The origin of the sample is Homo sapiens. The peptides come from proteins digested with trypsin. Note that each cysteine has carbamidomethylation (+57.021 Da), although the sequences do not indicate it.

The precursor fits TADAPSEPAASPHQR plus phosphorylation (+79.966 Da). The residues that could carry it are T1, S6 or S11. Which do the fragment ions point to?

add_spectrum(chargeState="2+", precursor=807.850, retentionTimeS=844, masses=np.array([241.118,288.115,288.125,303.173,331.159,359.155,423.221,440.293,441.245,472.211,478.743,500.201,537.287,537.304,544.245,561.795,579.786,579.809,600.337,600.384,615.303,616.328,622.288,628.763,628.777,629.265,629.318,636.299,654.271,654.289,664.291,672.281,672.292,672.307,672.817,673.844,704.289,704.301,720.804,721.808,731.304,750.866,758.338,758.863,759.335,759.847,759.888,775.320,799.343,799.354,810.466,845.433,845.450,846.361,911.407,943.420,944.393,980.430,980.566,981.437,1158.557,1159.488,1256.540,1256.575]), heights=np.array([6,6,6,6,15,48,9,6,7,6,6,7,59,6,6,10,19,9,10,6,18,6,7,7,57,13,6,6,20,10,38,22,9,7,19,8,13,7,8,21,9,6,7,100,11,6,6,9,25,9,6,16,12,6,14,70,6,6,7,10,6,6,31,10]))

Placement on S11 fits b7 at 672.281, b10 at 911.407 and y8 at 943.420; placement on S6 does not. When tested against b4 at 359.155, y11^2+ at 628.777 and y8 at 943.420, the placement at S11 holds and the placement at T1 does not. The site is S11, and the peptide is written TADAPSEPAAS[Phospho]PHQR.

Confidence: firm, 99%
Labelled peaks: 303.173 -> y2, 537.287 -> y4, 704.289 -> y5, 775.320 -> y6, 846.361 -> y7, 943.420 -> y8, 472.211 -> y8^2+, 1159.488 -> y10, 1256.540 -> y11, 628.777 -> y11^2+, 664.291 -> y12^2+, 721.808 -> y13^2+, 288.115 -> b3, 359.155 -> b4, 672.281 -> b7, 911.407 -> b10, 845.433 -> y8-H3PO4, 423.221 -> y8-H3PO4^2+, 1158.557 -> y11-H3PO4, 579.786 -> y11-H3PO4^2+, 615.303 -> y12-H3PO4^2+, 672.817 -> y13-H3PO4^2+, 654.271 -> b7-H2O, 980.430 -> b11-H3PO4, 331.159 -> a4, 758.863 -> precursor-H3PO4^2+, 799.343 -> precursor-NH3^2+